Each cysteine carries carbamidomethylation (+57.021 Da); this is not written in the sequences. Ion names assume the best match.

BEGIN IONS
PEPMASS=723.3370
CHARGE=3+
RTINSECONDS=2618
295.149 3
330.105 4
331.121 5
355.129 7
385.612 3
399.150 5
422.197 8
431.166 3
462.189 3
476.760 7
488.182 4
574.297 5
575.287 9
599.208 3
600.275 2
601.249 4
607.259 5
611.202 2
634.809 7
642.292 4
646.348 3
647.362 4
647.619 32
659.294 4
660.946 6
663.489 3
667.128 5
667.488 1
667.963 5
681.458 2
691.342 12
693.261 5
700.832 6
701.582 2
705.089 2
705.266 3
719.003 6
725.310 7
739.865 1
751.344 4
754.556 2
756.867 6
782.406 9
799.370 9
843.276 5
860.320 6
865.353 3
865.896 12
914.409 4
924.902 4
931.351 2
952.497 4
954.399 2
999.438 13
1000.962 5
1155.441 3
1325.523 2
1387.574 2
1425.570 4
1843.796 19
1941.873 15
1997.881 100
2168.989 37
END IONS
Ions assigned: y2-NH3 (295.149) | b5-H2O (422.197) | y8²⁺ (476.760) | y17³⁺ (647.619) | y12²⁺ (691.342) | y6 (782.406) | y14²⁺ (799.370) | y8 (952.497) | y18²⁺ (999.438) | y16 (1843.796) | y18 (1997.881)
Rank 1: AVGPDMSENEADGIHAYVHR
Assignment confidence: 0.90
Next best: none
Modified residues: none
Calculated mass: 2166.9753 Da
Precursor mass error: +6.4 ppm
Bond coverage: 7 of 19
Protein match: Xaa-Pro aminopeptidase (SAMN05444388_103261, A0A1M5KY96)

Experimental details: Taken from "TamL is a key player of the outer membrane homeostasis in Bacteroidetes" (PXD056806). Source species: Flavobacterium johnsoniae. The sample: medium: CYE medium. The proteins were cleaved with trypsin. For these measurements the instrument was timsTOF Pro.